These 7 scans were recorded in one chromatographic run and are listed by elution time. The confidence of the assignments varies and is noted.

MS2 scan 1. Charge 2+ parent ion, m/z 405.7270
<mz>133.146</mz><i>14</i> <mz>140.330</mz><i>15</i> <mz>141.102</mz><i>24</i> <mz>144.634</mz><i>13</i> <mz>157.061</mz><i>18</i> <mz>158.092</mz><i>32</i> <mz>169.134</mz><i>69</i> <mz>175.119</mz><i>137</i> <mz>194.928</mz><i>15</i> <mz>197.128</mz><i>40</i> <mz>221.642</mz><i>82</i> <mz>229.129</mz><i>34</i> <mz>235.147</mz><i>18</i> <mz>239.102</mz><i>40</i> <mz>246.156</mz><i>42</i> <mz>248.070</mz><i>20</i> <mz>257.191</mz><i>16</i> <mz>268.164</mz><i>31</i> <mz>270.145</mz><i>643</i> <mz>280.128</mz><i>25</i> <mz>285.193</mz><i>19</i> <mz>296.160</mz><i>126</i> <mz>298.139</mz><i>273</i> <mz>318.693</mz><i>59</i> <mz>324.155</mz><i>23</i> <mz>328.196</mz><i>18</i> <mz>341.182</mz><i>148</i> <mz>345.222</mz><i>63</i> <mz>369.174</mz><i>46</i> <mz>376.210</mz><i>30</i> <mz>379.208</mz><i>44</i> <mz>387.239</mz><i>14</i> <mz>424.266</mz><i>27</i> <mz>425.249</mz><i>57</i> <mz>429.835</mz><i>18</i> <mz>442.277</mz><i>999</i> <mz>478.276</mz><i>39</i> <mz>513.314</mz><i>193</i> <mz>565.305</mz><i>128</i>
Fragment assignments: 175.12 (y1 +R) | 246.16 (y2 +A) | 345.22 (y3 +V) | 442.28 (y4 +P) | 221.64 (y4^2+) | 513.31 (y5 +A) | 298.14 (b3 +SD[Dehydrated]I) | 369.17 (b4 +A) | 158.09 (y1-17) | 229.13 (y2-17) | 328.20 (y3-17) | 424.27 (y4-18) | 425.25 (y4-17) | 280.13 (b3-18) | 157.06 (a2) | 270.15 (a3) | 341.18 (a4) | 169.13 (internal PV-28) | 197.13 (internal PV) | 268.16 (internal APV)
Leading candidate: SD[Dehydrated]IAPVAR (45%) / S[Dehydrated]DIAPVAR (45%)
The doubt is over which residue is modified.
Precursor neutral mass: 809.439 Da

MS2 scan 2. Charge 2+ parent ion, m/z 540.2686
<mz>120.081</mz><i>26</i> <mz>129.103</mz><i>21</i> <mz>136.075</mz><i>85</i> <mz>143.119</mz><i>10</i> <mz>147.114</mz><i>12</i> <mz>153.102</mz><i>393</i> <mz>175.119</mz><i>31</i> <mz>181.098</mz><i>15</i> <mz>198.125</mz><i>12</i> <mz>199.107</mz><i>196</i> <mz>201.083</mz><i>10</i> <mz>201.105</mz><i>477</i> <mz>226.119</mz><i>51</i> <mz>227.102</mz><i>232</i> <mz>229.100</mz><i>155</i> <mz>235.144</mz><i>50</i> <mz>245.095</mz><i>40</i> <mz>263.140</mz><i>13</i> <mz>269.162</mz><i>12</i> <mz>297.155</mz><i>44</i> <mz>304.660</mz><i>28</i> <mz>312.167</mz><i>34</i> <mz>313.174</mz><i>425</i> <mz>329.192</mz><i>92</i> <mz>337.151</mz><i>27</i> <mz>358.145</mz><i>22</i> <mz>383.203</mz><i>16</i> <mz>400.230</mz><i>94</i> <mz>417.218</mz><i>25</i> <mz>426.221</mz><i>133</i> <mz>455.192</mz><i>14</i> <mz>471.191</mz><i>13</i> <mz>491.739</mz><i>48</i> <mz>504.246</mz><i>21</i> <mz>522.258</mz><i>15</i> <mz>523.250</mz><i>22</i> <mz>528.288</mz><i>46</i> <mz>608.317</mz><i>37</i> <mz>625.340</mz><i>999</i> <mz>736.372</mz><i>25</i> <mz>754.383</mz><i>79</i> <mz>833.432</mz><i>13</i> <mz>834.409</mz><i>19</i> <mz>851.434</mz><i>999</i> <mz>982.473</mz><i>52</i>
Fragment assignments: 175.12 (y1 +R) | 329.19 (y3 +PG) | 400.23 (y4 +A) | 528.29 (y5 +Q) | 625.34 (y6 +P) | 313.17 (y6^2+) | 754.38 (y7 +E) | 851.43 (y8 +P) | 426.22 (y8^2+) | 982.47 (y9 +M) | 491.74 (y9^2+) | 229.10 (b2 +PM) | 455.19 (b4 +PE) | 312.17 (y3-17) | 383.20 (y4-17) | 608.32 (y6-17) | 304.66 (y6-17^2+) | 736.37 (y7-18) | 833.43 (y8-18) | 834.41 (y8-17) | 417.22 (y8-18^2+) | 201.11 (a2) | 198.13 (internal PQ-28) | 199.11 (internal PE-28) | 226.12 (internal PQ) | 227.10 (internal PE) | 297.16 (internal PQA) | 358.15 (internal MPE) | 523.25 (internal PEPQA)
Leading candidate: PMPEPQAPGR (99%)
Theoretical neutral mass: 1078.5230 Da | Matched intensity: 85% | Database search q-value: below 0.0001 | Precursor neutral mass: 1078.523 Da | Order not fixed by the main ion series: P8-G9

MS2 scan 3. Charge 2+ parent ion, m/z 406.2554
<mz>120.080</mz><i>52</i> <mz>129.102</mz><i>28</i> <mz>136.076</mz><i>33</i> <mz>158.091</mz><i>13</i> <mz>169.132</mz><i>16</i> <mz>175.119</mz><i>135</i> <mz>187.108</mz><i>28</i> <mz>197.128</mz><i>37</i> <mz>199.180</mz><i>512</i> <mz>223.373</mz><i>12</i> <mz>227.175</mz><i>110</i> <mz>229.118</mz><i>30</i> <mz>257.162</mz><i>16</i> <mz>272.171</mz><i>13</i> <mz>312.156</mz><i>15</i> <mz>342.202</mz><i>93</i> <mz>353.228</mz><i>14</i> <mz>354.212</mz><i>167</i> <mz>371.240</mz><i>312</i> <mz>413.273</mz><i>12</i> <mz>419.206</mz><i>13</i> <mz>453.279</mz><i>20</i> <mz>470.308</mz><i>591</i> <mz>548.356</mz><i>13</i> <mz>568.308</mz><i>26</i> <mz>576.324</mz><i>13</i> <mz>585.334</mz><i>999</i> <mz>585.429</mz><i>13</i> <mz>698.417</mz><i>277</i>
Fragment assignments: 175.12 (y1 +R) | 371.24 (y3 +PV) | 470.31 (y4 +V) | 585.33 (y5 +D) | 698.42 (y6 +L) | 227.18 (b2 +LL) | 342.20 (b3 +D) | 158.09 (y1-17) | 257.16 (y2-17) | 353.23 (y3-18) | 354.21 (y3-17) | 453.28 (y4-17) | 568.31 (y5-17) | 199.18 (a2) | 169.13 (internal VP-28) | 197.13 (internal VP) | 229.12 (internal LD) | 312.16 (internal DVP)
Leading candidate: LLDVPVR (99%)
Theoretical neutral mass: 810.4963 Da | Matched intensity: 94% | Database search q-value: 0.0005 | Precursor neutral mass: 810.496 Da | Order not fixed by the main ion series: P5-V6

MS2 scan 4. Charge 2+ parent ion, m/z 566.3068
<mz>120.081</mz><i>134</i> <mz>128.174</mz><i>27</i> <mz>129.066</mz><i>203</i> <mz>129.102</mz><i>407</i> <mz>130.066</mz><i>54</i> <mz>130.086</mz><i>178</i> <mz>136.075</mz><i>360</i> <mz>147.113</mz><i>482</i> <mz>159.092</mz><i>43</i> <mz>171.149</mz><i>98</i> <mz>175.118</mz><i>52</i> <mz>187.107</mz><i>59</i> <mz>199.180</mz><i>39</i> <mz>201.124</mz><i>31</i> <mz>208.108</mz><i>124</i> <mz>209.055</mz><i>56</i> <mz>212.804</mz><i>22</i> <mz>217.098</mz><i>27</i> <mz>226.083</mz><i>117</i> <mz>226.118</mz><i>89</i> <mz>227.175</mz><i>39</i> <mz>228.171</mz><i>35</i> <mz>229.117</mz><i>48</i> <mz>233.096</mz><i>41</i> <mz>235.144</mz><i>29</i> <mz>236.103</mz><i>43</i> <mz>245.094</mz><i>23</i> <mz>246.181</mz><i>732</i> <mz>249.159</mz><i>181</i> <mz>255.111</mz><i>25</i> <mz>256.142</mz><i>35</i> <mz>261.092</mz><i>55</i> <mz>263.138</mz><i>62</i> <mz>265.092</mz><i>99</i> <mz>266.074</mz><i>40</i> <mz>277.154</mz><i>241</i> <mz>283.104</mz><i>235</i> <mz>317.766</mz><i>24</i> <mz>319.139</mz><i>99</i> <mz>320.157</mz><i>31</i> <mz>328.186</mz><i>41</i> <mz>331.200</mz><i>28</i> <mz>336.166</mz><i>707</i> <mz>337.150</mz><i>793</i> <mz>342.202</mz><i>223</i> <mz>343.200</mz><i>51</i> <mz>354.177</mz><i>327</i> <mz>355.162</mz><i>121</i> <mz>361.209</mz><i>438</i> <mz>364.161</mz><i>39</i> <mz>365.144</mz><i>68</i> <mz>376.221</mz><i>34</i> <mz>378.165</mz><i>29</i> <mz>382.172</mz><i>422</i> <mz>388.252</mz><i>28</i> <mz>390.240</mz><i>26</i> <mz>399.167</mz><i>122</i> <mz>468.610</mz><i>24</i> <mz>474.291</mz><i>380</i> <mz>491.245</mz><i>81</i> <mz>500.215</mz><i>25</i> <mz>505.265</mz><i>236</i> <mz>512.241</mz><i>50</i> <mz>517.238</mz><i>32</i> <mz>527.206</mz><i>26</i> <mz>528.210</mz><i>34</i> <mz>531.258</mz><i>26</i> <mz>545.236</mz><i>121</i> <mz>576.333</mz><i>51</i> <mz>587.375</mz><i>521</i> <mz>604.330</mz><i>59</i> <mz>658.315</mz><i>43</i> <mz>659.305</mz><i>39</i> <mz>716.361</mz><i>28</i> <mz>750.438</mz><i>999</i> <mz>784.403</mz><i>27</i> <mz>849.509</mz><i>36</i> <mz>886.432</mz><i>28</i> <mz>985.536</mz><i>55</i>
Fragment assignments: 147.11 (y1 +K) | 246.18 (y2 +V) | 361.21 (y3 +D) | 474.29 (y4 +I) | 587.38 (y5 +L) | 750.44 (y6 +Y) | 849.51 (y7 +V) | 226.08 (b2 +[Glu->pyro-Glu]-EN) | 283.10 (b3 +G) | 382.17 (b4 +V) | 545.24 (b5 +Y) | 658.32 (b6 +L) | 886.43 (b8 +ID) | 129.10 (y1-18) | 130.09 (y1-17) | 228.17 (y2-18) | 343.20 (y3-18) | 209.06 (b2-17) | 265.09 (b3-18) | 266.07 (b3-17) | 364.16 (b4-18) | 365.14 (b4-17) | 528.21 (b5-17) | 255.11 (a3) | 354.18 (a4) | 517.24 (a5) | 199.18 (internal LI-28) | 201.12 (internal ID-28) | 227.18 (internal LI) | 229.12 (internal ID) | 235.14 (internal VY-28) | 249.16 (internal YL-28) | 263.14 (internal VY) | 277.15 (internal YL) | 328.19 (internal IDV) | 342.20 (internal LID) | 376.22 (internal VYL) | 390.24 (internal YLI) | 505.27 (internal YLID) | 136.08 (immonium Y)
Leading candidate: [Glu->pyro-Glu]-ENGVYLIDVK (70%)
Precursor neutral mass: 1130.599 Da

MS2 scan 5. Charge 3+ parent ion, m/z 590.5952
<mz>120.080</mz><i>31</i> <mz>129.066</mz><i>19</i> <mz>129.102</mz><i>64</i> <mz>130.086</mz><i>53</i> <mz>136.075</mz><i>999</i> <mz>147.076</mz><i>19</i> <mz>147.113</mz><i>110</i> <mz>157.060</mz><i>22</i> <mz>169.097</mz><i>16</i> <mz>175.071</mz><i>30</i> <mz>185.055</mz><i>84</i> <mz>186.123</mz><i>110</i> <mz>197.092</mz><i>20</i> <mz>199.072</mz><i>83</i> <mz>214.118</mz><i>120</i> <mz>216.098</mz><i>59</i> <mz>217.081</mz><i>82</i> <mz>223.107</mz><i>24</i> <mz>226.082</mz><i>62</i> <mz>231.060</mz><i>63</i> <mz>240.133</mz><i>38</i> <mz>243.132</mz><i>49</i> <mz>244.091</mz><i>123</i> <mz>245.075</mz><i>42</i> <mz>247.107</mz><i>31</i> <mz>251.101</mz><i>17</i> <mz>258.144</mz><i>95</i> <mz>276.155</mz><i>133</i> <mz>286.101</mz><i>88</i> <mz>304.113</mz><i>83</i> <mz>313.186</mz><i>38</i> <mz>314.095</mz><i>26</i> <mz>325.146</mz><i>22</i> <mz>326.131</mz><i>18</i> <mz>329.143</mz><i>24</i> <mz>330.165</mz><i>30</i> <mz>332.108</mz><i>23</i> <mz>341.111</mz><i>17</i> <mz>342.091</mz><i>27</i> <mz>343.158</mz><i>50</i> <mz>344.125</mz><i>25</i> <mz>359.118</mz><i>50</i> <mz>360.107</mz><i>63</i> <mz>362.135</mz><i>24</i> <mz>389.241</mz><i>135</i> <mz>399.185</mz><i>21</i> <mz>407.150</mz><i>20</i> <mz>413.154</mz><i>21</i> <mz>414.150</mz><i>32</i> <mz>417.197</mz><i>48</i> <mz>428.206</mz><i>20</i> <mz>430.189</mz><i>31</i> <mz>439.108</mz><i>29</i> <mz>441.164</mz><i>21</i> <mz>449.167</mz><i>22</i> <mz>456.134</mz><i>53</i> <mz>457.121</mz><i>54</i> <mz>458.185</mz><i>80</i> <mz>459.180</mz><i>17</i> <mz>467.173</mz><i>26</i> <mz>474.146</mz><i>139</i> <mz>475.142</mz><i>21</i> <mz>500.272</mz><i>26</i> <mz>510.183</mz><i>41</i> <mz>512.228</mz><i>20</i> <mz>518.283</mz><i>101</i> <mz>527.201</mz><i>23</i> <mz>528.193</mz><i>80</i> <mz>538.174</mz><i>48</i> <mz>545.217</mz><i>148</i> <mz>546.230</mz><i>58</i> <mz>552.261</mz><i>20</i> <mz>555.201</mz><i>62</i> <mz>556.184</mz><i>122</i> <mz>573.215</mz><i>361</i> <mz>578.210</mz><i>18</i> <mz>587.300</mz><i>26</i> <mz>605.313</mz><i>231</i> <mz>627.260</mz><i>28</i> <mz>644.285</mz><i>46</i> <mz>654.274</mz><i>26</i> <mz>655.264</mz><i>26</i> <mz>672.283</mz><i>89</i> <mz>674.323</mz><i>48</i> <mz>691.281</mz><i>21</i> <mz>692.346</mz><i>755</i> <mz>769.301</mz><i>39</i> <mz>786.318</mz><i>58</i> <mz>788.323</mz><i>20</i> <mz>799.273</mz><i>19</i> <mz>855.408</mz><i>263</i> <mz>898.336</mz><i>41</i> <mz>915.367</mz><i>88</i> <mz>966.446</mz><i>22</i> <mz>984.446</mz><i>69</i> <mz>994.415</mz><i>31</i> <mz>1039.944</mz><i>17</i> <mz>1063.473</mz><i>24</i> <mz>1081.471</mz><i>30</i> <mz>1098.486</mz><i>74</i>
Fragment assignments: 147.11 (y1 +K) | 276.16 (y2 +E) | 389.24 (y3 +L) | 518.28 (y4 +E) | 605.31 (y5 +S) | 692.35 (y6 +S) | 855.41 (y7 +Y) | 428.21 (y7^2+) | 984.45 (y8 +E) | 1098.49 (y9 +N) | 231.06 (b2 +DN[Deamidated]) | 360.11 (b3 +E) | 474.15 (b4 +N) | 573.22 (b5 +V) | 672.28 (b6 +V) | 786.32 (b7 +N) | 915.37 (b8 +E) | 129.10 (y1-18) | 130.09 (y1-17) | 258.14 (y2-18) | 500.27 (y4-18) | 587.30 (y5-18) | 966.45 (y8-18) | 1081.47 (y9-17) | 342.09 (b3-18) | 456.13 (b4-18) | 457.12 (b4-17) | 555.20 (b5-18) | 556.18 (b5-17) | 654.27 (b6-18) | 655.26 (b6-17) | 769.30 (b7-17) | 898.34 (b8-17) | 332.11 (a3) | 545.22 (a5) | 644.29 (a6) | 147.08 (internal SS-28) | 157.06 (internal SS-18) | 175.07 (internal SS) | 186.12 (internal NV-28) | 199.07 (internal SE-18) | 214.12 (internal NV) | 216.10 (internal EN-28) | 217.08 (internal SE) | 223.11 (internal YS-28) | 226.08 (internal EN-18) | 243.13 (internal EL) | 244.09 (internal EN) | 245.08 (internal N[Deamidated]E) | 251.10 (internal YS) | 286.10 (internal SSE-18) | 304.11 (internal SSE) | 313.19 (internal NVV) | 330.17 (internal SEL) | 341.11 (internal N[Deamidated]EN-18) | 343.16 (internal ENV) | 359.12 (internal N[Deamidated]EN) | 417.20 (internal SSEL) | 458.19 (internal N[Deamidated]ENV) | 467.17 (internal EYSS) | 136.08 (immonium Y)
Leading candidate: DN[Deamidated]ENVVNEYSSELEK (95%)
Theoretical neutral mass: 1768.7639 Da | Matched intensity: 84% | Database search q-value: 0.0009 | Precursor neutral mass: 1768.764 Da | Order not fixed by the main ion series: D1-N2

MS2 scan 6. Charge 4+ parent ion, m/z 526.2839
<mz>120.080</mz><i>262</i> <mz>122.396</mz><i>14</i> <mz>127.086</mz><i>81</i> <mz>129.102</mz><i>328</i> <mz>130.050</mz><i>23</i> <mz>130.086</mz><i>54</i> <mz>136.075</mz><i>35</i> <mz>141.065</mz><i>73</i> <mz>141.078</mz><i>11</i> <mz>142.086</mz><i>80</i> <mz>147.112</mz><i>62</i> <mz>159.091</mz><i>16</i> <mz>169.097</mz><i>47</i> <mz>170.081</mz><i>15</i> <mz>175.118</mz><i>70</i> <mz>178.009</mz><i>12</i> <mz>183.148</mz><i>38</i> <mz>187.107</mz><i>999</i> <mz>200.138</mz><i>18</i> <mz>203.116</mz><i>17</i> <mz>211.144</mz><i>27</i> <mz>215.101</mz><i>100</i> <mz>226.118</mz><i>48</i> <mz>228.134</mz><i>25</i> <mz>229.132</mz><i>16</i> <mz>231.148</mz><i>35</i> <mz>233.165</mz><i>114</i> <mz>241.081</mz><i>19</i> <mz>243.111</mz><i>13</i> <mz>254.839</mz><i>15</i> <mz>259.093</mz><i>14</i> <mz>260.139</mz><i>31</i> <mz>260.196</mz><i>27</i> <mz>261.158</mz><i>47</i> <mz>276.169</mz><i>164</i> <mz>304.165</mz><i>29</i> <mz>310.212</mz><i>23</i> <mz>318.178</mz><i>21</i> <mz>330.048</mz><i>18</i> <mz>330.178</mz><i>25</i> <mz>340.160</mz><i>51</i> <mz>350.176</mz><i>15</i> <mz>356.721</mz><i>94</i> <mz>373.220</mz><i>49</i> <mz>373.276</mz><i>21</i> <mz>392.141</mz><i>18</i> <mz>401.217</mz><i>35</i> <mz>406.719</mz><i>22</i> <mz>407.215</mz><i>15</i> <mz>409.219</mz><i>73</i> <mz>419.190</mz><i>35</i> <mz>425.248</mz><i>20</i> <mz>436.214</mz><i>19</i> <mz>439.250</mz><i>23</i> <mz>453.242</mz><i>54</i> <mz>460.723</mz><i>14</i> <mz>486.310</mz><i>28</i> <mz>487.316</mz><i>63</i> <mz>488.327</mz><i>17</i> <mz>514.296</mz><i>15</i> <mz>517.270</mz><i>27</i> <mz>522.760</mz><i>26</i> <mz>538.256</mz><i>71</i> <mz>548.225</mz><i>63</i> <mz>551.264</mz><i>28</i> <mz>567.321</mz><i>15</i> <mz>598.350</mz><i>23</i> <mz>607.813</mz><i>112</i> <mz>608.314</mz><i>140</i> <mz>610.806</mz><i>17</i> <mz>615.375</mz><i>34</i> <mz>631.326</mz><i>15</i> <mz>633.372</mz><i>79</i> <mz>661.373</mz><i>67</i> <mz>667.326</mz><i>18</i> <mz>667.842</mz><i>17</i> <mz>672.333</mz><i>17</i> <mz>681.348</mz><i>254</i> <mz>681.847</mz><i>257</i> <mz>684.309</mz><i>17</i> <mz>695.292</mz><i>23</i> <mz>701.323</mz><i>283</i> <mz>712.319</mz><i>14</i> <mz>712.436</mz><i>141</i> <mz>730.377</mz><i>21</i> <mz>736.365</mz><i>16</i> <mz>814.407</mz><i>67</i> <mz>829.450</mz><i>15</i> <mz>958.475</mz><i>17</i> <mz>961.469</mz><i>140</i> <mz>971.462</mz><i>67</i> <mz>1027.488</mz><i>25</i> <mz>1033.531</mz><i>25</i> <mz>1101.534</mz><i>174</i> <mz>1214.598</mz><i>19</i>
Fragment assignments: 147.11 (y1 +K) | 260.20 (y2 +I) | 373.28 (y3 +L) | 487.32 (y4 +N) | 615.38 (y5 +Q) | 712.44 (y6 +P) | 356.72 (y6^2+) | 304.17 (b2 +[Carbamidomethyl]-VF) | 419.19 (b3 +D) | 548.23 (b4 +E) | 695.29 (b5 +F) | 460.72 (b7^2+ +KP) | 1033.53 (b8 +L) | 517.27 (b8^2+) | 631.33 (b10^2+ +VE) | 130.09 (y1-17) | 598.35 (y5-17) | 129.10 (a1) | 276.17 (a2) | 310.21 (internal PLV) | 340.16 (internal PQN) | 373.22 (internal FKP) | 392.14 (internal FDE) | 439.25 (internal PLVE) | 453.24 (internal PQNL) | 120.08 (immonium F)
Leading candidate: [Carbamidomethyl]-VFDEFKPLVEEPQNLIK (70%)
Precursor neutral mass: 2101.106 Da

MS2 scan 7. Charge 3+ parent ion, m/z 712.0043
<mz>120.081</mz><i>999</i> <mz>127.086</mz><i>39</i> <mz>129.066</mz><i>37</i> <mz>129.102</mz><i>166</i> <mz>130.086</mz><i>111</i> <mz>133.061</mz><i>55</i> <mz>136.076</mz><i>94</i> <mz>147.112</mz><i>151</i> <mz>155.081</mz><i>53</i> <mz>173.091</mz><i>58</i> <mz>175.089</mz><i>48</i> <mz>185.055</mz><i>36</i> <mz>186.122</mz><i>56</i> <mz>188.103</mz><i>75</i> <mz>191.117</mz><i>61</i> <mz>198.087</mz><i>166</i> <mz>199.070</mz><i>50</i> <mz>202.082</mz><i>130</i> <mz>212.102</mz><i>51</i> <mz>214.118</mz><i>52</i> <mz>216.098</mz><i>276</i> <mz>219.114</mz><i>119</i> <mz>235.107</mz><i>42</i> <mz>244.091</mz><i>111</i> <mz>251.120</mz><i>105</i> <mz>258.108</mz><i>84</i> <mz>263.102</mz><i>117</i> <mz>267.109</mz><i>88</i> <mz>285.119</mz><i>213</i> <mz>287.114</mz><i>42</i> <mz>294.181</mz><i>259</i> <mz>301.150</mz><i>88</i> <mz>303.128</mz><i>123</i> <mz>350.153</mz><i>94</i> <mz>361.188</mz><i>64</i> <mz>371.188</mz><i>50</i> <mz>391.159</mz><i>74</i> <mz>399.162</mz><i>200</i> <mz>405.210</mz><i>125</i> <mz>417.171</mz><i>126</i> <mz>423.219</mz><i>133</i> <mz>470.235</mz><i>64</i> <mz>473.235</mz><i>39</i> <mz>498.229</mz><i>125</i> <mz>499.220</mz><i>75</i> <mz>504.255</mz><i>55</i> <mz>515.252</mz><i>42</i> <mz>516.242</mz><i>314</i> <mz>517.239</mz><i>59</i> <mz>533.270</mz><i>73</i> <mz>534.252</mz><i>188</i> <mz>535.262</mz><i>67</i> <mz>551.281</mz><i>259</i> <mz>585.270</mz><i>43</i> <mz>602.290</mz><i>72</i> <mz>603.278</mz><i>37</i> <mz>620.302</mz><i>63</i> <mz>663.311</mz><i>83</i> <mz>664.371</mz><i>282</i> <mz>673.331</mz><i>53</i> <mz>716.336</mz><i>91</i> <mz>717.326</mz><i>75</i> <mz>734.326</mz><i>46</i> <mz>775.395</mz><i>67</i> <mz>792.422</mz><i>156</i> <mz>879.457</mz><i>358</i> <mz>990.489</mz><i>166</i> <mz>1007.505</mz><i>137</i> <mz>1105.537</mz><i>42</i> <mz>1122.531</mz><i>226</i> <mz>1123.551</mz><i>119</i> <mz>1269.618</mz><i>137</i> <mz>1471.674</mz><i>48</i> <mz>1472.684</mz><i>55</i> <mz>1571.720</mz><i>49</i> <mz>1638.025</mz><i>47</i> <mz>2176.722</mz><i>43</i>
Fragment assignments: 147.11 (y1 +K) | 294.18 (y2 +F) | 423.22 (y3 +E) | 551.28 (y4 +Q) | 664.37 (y5 +I) | 792.42 (y6 +Q) | 879.46 (y7 +S) | 1007.51 (y8 +Q) | 504.26 (y8^2+) | 1122.53 (y9 +D) | 1269.62 (y10 +F) | 1471.67 (y12 +AM) | 216.10 (b2 +[Carbamyl]-AT) | 303.13 (b3 +S) | 417.17 (b4 +N) | 516.24 (b5 +V) | 663.31 (b6 +F) | 129.10 (y1-18) | 130.09 (y1-17) | 405.21 (y3-18) | 533.27 (y4-18) | 534.25 (y4-17) | 775.40 (y6-17) | 990.49 (y8-17) | 1105.54 (y9-17) | 198.09 (b2-18) | 285.12 (b3-18) | 399.16 (b4-18) | 498.23 (b5-18) | 499.22 (b5-17) | 716.34 (b7-18) | 717.33 (b7-17) | 188.10 (a2) | 186.12 (internal NV-28) | 191.12 (internal FA-28) | 202.08 (internal SN) | 214.12 (internal NV) | 219.11 (internal FA) | 235.11 (internal FD-28) | 244.09 (internal DQ) | 258.11 (internal QE) | 263.10 (internal FD) | 301.15 (internal SNV) | 350.15 (internal FAM) | 361.19 (internal NVF) | 371.19 (internal IQE) | 391.16 (internal FDQ) | 120.08 (immonium F) | 1472.68 (y12 13C)
Leading candidate: [Carbamyl]-ATSNVFAMFDQSQIQEFK (75%)
Precursor neutral mass: 2132.991 Da

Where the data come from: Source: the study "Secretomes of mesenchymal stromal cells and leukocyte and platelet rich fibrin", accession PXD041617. Organism: Homo sapiens. The study compares the secreted proteome of human bone marrow mesenchymal stromal cells with that of leukocyte- and platelet-rich fibrin, an established growth-factor therapy, in the context of wound healing and regeneration. Conditioned media from three donors per group were analysed by label-free quantitative proteomics, with an additional pooled sample per group. The sample: material: L-PRF conditioned medium; extract: conditioned medium, 3 kDa ultrafiltration. The peptides result from digestion with trypsin. Acquired on LTQ Orbitrap Elite with HCD.